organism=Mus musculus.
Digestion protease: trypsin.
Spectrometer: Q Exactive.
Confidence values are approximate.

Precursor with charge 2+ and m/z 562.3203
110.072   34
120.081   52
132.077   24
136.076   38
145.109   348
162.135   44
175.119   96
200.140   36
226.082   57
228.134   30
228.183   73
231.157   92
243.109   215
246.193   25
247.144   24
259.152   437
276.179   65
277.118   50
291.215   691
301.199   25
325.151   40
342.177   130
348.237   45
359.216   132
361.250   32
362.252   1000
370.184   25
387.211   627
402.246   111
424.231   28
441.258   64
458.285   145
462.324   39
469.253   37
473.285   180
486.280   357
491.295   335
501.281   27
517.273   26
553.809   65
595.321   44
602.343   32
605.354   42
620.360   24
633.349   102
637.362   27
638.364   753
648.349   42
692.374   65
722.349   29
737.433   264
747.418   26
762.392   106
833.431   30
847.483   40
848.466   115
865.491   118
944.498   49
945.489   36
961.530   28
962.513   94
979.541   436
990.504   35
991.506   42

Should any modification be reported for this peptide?
Yes, the peptide has an iTRAQ 4-plex tag on the N-terminus and an iTRAQ 4-plex tag on K7.

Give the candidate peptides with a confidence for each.
[+144.1021]-NQVFEAK[+144.1021]
Estimated confidence: confident, 99%
Alternative assignments: n/a

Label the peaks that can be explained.
362.25 y(2) | 638.36 y(4) | 291.22 y(1) | 387.21 b(2) | 259.15 b(1) | 486.28 b(3) | 145.11 cleaved tag | 491.30 y(3) | 737.43 y(5) | 473.29 y(3)-18 | 458.29 a(3) | 359.22 a(2) | 865.49 y(6) | 848.47 y(6)-17 | 762.39 b(5) | 633.35 b(4) | 231.16 a(1) | 553.81 prec-17^2 | 120.08 imm F | 277.12 FE internal | 605.35 a(4) | 847.48 y(6)-18 | 469.25 b(3)-17 | 200.14 QV-28 internal | 228.13 QV internal | 833.43 b(6) | 370.18 b(2)-17 | 247.14 VF internal